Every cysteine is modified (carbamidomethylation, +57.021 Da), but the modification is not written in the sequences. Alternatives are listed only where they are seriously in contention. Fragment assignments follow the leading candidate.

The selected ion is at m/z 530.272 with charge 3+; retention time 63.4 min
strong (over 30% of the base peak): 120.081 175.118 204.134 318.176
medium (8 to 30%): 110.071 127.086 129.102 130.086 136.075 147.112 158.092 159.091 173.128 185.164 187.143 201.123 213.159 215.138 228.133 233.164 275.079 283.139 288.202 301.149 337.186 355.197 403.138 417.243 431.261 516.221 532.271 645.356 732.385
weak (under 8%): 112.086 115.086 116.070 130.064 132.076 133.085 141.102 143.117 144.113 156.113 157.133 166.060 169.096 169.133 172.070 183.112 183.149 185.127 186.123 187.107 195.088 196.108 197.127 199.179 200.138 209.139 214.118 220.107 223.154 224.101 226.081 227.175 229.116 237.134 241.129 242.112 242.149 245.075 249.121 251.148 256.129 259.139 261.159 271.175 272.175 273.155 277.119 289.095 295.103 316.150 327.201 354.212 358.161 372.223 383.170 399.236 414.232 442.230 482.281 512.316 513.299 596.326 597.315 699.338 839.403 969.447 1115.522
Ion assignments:
- 175.118: y(1) +R
- 288.202: y(2) +L
- 417.243: y(3) +E
- 532.271: y(4) +D
- 645.356: y(5) +L
- 732.385: y(6) +S
- 275.079: b(2) +NC
- 403.138: b(3) +Q
- 516.221: b(4) +L
- 158.092: y(1)-NH3
- 271.175: y(2)-NH3
- 399.236: y(3)-H2O
- 414.232: y(7)-H2O^2+
- 839.403: b(7)-H2O
- 112.086: imm R-NH3
Proposed sequence: NCQLLDLSLDELR (prob. 0.99)
Chemical formula: C66H113N19O24S
Theoretical neutral mass: 1587.7927 Da
Backbone bonds with an ion: 9 of 12
Order not shown by the fragments: N1-C2, L5-L7

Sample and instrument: enzyme=trypsin. Fragmentation: HCD.